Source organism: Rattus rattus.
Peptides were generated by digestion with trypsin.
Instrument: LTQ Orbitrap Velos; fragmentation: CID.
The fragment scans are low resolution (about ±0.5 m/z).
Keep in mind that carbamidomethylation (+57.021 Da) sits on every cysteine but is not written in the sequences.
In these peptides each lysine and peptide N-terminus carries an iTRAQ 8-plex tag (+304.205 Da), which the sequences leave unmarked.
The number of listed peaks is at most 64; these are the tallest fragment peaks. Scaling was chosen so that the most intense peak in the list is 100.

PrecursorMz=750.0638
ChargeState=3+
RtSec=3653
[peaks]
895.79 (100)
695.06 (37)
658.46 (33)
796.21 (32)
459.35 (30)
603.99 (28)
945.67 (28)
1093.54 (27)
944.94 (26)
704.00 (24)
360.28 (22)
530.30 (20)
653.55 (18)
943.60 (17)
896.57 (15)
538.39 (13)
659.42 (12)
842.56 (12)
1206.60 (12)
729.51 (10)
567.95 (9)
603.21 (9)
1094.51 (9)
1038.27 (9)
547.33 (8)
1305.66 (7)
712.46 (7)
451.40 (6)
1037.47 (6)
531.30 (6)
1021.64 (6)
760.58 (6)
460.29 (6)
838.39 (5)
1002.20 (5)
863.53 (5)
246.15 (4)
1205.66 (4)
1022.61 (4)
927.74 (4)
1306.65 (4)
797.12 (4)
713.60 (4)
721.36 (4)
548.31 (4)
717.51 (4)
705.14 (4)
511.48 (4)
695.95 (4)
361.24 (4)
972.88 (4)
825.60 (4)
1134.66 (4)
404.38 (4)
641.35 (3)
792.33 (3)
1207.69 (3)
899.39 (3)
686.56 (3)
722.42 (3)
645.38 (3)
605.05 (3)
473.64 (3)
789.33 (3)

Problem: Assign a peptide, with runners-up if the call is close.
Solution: NEEDATELVTLAQAVNAR
How sure: 0.99

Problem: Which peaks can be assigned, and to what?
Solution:
- 246.15: y2
- 360.28: y3
- 361.24: y3 iso1
- 459.35: y4
- 460.29: y4 iso1
- 530.30: y5
- 603.99: b8++
- 653.55: b9++
- 658.46: y6
- 695.06: b10-H2O++
- 704.00: b10++
- 712.46: y7-NH3
- 713.60: y7-NH3 iso1
- 729.51: y7
- 760.58: b11++
- 792.33: b4
- 796.21: b12++
- 825.60: y8-NH3
- 842.56: y8
- 863.53: b5
- 895.79: b14++
- 943.60: y9
- 944.94: b15++
- 1002.20: b16++
- 1093.54: b7
- 1094.51: b7 iso1
- 1206.60: b8
- 1207.69: b8 iso1
- 1305.66: b9
- 1306.65: b9 iso1

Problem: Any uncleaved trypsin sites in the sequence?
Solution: Zero missed sites.

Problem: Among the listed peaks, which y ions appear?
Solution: y2, y3, y4, y5, y6, y7, y8 and y9.